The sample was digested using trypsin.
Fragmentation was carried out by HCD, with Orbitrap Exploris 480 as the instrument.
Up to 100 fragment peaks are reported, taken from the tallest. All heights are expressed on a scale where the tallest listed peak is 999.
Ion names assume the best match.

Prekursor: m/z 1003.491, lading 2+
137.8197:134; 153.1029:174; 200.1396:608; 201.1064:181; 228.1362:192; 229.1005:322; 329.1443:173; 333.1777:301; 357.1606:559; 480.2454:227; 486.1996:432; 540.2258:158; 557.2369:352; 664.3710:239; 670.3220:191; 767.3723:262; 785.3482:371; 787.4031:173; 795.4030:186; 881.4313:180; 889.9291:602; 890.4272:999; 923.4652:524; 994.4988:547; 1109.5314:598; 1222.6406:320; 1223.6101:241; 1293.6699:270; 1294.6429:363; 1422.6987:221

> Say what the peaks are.
333.1777 y3 +GEK | 480.2454 y4 +F | 664.3710 y6 +AL | 795.4030 y7 +M | 923.4652 y9 +GA | 994.4988 y10 +A | 1109.5314 y11 +D | 1293.6699 y13 +AL | 1422.6987 y14 +E | 889.9291 y17(2+) +PMQ | 228.1362 b2 +NI | 767.3723 y15-17(2+) | 200.1396 a2 | 201.1064 PM-28 internal | 229.1005 PM internal | 329.1443 QEA internal | 357.1606 PMQ internal | 486.1996 PMQE internal | 557.2369 PMQEA internal | 670.3220 PMQEAL internal | 890.4272 y17(2+) M+1

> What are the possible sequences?
NIPMQEALDAGAMALFGEK
Confidence: 99%

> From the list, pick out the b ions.
b2.

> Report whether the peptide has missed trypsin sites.
Count: 0.